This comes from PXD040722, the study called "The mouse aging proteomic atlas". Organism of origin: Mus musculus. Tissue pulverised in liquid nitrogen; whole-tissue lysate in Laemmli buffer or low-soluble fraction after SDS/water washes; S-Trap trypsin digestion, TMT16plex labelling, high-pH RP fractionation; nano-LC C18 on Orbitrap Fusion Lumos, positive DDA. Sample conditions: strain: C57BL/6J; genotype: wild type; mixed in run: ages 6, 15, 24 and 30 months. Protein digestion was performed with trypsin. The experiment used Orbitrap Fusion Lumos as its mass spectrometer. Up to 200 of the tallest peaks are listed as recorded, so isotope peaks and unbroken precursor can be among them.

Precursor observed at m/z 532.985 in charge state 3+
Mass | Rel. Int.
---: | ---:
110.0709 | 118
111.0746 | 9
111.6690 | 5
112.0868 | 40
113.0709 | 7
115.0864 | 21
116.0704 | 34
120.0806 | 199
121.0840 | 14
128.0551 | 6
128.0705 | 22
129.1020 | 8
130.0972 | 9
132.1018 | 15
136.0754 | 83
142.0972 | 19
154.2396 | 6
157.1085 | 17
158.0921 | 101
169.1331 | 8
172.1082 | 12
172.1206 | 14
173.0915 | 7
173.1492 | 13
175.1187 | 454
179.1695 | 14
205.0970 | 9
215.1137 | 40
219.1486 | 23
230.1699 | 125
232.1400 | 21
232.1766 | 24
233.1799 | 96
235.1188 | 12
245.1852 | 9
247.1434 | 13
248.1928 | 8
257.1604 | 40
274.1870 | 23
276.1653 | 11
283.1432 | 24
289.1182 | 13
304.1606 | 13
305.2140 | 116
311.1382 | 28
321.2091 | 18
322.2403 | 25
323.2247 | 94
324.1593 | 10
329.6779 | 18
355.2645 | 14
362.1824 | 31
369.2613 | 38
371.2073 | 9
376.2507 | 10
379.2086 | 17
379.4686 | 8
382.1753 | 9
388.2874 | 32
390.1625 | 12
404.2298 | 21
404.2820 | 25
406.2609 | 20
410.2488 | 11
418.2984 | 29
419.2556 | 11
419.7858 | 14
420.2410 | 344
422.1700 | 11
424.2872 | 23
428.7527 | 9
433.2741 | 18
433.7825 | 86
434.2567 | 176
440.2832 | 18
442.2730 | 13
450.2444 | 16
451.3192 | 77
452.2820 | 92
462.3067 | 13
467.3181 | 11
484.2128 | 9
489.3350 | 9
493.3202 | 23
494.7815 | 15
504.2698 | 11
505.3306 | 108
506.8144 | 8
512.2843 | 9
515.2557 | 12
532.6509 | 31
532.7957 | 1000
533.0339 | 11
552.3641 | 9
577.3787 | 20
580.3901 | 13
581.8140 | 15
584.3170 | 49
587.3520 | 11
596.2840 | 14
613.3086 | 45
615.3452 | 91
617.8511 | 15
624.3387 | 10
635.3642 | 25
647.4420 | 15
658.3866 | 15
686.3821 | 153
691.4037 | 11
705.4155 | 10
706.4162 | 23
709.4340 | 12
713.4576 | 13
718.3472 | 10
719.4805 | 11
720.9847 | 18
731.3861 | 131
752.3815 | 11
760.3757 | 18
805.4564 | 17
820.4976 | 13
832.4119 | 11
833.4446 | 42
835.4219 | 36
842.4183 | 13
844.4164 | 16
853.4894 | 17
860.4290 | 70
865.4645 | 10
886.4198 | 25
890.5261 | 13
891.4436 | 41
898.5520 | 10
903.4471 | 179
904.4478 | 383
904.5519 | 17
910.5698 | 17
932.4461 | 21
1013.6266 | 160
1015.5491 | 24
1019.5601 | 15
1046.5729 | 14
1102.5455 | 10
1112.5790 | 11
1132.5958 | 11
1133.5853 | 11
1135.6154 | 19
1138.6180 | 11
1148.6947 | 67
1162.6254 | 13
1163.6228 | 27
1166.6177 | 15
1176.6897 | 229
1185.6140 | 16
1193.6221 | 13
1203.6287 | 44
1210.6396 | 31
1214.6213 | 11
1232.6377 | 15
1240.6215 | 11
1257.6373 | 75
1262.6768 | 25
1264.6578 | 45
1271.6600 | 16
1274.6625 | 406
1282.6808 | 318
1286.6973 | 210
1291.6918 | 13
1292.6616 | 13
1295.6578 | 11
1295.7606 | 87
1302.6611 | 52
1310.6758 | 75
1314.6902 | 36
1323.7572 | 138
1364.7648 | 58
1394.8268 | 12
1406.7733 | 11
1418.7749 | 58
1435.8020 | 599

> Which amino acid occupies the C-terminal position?
R, arginine.

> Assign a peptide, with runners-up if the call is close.
[TMTpro]-K[TMTpro]EFYFVR
Confidence: 0.99

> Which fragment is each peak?
immonium R-NH3 (112.0868) | immonium F (120.0806) | immonium F iso1 (121.0840) | immonium Y (136.0754) | y1-H2O+ (157.1085) | y1-NH3+ (158.0921) | y1+ (175.1187) | y2-NH3+ (257.1604) | y2+ (274.1870) | intact tag (305.2140) | b1++ (369.2613) | y3-NH3+ (404.2298) | b2++ (433.7825) | y4+ (584.3170) | y5+ (731.3861) | y6-H2O+ (842.4183) | y6+ (860.4290) | b3+ (1013.6266) | a4+ (1148.6947) | b4+ (1176.6897) | a5+ (1295.7606) | b5+ (1323.7572)

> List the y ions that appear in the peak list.
y1, y2, y4, y5 and y6.

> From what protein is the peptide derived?
Interferon-inducible GTPase 1 (Iigp1, Q9QZ85), residues 176 to 182; the same sequence is also encoded elsewhere (other genes: 2).

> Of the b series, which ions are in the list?
b1, b2, b3, b4 and b5.